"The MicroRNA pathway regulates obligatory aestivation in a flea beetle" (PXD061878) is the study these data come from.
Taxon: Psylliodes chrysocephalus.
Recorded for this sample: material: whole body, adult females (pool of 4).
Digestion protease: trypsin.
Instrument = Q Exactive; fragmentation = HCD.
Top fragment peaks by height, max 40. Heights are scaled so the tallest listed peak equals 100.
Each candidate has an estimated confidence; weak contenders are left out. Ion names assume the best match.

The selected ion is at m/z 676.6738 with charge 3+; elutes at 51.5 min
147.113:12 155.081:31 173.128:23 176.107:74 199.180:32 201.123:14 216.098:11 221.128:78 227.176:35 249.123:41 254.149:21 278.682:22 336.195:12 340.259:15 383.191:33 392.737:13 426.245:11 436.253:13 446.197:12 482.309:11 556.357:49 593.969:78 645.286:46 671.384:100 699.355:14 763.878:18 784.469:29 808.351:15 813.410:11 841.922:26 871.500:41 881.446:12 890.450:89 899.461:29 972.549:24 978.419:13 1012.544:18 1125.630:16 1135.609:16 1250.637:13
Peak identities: 147.113 [y1], 155.081 [internal PG], 173.128 [internal SL-CO], 201.123 [internal SL], 221.128 [a2], 249.123 [b2], 254.149 [internal PGV], 278.682 [y5^2], 336.195 [y6^2], 383.191 [internal PGVE], 392.737 [y7^2], 436.253 [y8^2], 482.309 [y4-NH3], 556.357 [y5], 593.969 [y16^3], 645.286 [internal PGVEFD], 671.384 [y6], 699.355 [y12^2], 763.878 [y13^2], 784.469 [y7], 813.410 [y14^2], 841.922 [y15^2], 871.500 [y8], 881.446 [y16-H2O^2], 890.450 [y16^2], 972.549 [y9], 1135.609 [y10], 1250.637 [y11]
Candidate: FTPGVEFDYTSLN(+0.98)GRPVK - very high
Mods: deamidation on N13
Error: -0.2 ppm
Matched intensity: 76%
Cleavages seen: 13 of 17
Protein: Lipocalin/cytosolic fatty-acid binding domain-containing protein (PSYICH_LOCUS10249, A0A9P0CXM5)
Residues: 66-83
Residues the ladder does not order: F1-T2, G14-V17